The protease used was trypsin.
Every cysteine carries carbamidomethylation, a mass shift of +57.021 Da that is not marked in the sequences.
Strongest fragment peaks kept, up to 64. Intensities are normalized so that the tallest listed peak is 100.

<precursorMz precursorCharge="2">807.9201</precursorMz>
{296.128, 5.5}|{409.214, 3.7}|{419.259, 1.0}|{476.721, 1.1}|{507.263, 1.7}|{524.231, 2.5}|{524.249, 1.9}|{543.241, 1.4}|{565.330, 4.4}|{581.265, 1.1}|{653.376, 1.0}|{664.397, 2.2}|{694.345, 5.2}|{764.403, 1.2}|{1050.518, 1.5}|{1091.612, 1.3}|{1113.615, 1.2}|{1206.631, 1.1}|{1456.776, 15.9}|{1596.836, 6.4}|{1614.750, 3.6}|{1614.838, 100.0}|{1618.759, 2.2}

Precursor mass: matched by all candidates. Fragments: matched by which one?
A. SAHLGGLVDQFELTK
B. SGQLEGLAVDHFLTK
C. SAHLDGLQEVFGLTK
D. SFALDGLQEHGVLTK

SAHLDGLQEVFGLTK (C).

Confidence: 99%
Annotated peaks:
409.214	b4
524.249	b5
565.330	y5
581.265	b6
664.397	y6
694.345	b7
764.403	y14^2+
1050.518	b10
1091.612	y10
1206.631	y11
1456.776	y13
1614.838	parent